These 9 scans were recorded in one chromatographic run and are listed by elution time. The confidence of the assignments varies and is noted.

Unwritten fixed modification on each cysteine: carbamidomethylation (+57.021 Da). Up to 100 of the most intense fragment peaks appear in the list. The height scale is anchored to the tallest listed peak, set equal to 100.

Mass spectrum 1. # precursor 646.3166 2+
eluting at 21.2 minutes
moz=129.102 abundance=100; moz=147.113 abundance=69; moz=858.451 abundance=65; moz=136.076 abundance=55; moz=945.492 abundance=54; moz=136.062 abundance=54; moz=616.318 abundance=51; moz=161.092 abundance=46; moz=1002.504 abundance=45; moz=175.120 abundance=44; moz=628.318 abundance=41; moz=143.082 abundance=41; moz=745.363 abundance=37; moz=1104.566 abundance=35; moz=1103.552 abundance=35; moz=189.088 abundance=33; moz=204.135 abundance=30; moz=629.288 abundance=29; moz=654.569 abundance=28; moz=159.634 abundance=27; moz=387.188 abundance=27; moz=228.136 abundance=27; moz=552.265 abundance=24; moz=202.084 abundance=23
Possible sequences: {"STTGSLEGQHFK": 0.99}
Precursor mass error: -1.4 ppm | Bonds covered: 7 of 11 | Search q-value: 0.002 | Cleavage: one end was not made by the enzyme
Fragment assignments:
129.102  y1-18
147.113  y1
161.092  a2
189.088  b2
387.188  internal GSLE
616.318  y5
745.363  y6
858.451  y7
945.492  y8
1002.504  y9
1103.552  y10

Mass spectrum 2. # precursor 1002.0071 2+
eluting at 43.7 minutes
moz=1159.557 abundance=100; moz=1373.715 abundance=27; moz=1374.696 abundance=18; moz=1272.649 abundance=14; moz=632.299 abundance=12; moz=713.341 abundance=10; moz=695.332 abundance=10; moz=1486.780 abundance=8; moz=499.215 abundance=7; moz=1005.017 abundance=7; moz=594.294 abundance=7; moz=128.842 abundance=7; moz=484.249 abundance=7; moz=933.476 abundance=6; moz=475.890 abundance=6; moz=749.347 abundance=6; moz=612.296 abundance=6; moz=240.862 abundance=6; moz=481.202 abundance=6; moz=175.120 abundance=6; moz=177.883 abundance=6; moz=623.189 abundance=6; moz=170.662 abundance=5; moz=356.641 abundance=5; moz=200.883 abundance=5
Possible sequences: {"EASGATITIPSETLPGSSER": 0.90}
Precursor mass error: +7.1 ppm | Bonds covered: 6 of 19 | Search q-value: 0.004
Fragment assignments:
175.120  y1
499.215  b6-18
612.296  b7-18
632.299  y6
713.341  b8-18
1159.557  y11
1272.649  y12
1373.715  y13
1486.780  y14

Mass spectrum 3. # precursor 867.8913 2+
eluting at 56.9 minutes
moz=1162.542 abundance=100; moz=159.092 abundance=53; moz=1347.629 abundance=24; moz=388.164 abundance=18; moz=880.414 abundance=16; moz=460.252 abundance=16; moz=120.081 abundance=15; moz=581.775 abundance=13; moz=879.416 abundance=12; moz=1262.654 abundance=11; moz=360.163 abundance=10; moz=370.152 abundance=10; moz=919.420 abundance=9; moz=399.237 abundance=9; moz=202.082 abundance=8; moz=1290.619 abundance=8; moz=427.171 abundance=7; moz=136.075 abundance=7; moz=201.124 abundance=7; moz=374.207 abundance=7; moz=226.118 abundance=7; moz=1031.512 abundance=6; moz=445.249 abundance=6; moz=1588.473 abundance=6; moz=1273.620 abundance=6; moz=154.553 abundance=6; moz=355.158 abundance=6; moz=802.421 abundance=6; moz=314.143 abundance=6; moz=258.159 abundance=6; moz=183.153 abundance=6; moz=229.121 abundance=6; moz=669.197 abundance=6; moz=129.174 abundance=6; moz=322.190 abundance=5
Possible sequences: {"NSWGQPWGE(me)NGWFR": 0.35}
Fragment assignments:
120.081  immonium F
159.092  immonium W
202.082  b2
226.118  internal QP
322.190  y2
360.163  a3
370.152  b3-18
388.164  b3
427.171  b4-18
581.775  y9^2
879.416  y7
1162.542  y9
1290.619  y10
1347.629  y11

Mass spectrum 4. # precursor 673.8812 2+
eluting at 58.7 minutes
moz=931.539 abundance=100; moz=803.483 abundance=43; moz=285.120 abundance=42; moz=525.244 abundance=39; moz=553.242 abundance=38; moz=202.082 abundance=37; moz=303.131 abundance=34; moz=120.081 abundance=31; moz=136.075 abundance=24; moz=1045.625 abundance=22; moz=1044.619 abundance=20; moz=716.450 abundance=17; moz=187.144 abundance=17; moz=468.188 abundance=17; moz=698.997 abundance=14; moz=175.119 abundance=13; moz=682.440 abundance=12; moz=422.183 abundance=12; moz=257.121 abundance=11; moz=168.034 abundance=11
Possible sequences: {"SNTIQSMLAIIR": 0.99}
Precursor mass error: +6.7 ppm | Bonds covered: 6 of 11 | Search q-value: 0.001 | Cleavage: one end was not made by the enzyme
Fragment assignments:
175.119  y1
202.082  b2
285.120  b3-18
303.131  b3
716.450  y6
803.483  y7
931.539  y8
1044.619  y9
1045.625  y9 13C

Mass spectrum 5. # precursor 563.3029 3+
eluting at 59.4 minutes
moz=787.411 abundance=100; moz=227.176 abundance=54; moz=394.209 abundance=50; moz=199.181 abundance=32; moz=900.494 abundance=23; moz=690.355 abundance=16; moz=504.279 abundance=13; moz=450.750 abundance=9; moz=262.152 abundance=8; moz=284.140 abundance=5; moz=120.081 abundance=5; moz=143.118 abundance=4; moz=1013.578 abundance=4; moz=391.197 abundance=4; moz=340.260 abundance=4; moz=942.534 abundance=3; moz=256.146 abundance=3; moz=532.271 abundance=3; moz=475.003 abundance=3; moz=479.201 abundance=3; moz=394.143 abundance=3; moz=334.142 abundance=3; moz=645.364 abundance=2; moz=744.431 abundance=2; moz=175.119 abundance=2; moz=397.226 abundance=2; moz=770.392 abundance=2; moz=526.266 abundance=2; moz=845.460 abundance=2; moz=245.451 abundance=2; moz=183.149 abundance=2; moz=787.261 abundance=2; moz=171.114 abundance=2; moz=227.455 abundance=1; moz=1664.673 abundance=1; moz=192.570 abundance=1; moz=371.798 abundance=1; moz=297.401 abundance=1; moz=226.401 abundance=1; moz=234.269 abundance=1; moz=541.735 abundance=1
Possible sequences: no peptide assigned

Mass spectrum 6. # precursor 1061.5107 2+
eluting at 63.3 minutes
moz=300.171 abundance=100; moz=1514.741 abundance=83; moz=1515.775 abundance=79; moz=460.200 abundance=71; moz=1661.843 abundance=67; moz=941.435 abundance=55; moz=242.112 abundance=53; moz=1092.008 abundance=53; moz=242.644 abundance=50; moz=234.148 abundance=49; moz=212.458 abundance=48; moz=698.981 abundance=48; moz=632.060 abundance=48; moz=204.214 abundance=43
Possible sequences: {"IWCFGPEGTGPNLMIDVSK via the M+1 peak": 0.60}
Fragment assignments:
234.148  y2
300.171  b2
460.200  b3
1514.741  y15
1661.843  y16

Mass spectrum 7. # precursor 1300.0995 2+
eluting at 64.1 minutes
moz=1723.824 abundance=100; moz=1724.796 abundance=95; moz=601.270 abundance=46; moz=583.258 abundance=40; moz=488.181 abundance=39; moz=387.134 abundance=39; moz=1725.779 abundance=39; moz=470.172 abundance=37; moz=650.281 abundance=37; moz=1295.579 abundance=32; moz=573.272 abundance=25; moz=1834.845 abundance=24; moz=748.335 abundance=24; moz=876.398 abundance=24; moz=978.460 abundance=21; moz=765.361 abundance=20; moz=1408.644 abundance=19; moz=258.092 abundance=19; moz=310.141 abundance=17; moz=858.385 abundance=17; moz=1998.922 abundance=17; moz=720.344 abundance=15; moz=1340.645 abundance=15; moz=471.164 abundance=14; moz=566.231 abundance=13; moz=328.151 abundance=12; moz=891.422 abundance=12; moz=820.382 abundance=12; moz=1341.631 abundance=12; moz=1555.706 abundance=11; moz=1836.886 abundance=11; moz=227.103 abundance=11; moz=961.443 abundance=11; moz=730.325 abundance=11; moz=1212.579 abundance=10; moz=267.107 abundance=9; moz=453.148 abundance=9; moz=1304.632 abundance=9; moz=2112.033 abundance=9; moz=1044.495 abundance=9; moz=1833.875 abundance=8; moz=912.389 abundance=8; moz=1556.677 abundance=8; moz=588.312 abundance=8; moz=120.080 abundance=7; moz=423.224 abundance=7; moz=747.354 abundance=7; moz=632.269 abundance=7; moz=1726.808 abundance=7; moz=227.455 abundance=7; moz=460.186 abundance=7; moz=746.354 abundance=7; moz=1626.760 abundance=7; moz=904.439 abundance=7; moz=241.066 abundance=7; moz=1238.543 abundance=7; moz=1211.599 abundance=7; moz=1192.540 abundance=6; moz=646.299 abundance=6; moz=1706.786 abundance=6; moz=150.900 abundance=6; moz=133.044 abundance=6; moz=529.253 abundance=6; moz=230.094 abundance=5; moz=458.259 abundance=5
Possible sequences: {"CPEVLFQPSFVGM(ox)EAAGIHETTY": 0.90}
Precursor mass error: +2.8 ppm | Bonds covered: 9 of 22 | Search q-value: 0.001 | Cleavage: one end was not made by the enzyme
Fragment assignments:
120.080  immonium F
133.044  a1
230.094  a2
258.092  b2
387.134  b3
632.269  y5-18
650.281  y5
746.354  b6
820.382  y7
891.422  y8
1238.543  y11
1295.579  y12
1304.632  b11
1725.779  y16

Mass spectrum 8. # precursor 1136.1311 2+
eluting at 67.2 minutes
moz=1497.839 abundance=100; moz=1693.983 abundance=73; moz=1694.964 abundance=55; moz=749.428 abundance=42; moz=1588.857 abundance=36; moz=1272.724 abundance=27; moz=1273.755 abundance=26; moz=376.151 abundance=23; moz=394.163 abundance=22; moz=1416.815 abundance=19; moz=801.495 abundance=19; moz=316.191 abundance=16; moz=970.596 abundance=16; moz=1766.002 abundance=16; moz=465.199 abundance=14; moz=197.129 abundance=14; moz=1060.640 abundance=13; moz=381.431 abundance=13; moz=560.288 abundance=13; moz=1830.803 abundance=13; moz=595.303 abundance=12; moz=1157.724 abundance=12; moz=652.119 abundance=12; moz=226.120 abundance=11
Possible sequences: {"YTEIAPVPGAPDYVLGIINLR": 0.90}
Precursor mass error: +7.3 ppm | Bonds covered: 5 of 20 | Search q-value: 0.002
Fragment assignments:
197.129  internal PV
226.120  internal PGA
376.151  b3-18
394.163  b3
749.428  y14^2
1060.640  y9
1272.724  y11
1497.839  y14
1693.983  y16

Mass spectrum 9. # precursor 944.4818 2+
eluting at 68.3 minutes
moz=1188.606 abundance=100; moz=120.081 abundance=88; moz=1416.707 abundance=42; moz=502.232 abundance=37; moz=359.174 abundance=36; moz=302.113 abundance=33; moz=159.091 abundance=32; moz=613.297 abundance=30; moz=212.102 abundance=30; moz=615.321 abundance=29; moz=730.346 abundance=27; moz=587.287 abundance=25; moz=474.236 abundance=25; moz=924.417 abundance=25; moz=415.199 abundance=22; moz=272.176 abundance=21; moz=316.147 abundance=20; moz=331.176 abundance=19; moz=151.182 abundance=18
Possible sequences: {"(+26)-QGFIDLPEFPFGLEPR": 0.40}
Fragment assignments:
120.081  immonium F
212.102  b2
272.176  y2
331.176  a3
359.174  b3
587.287  b5
1188.606  y10
1416.707  y12

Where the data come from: The protein sample was treated with trypsin for digestion. These are HCD spectra acquired on LTQ Orbitrap.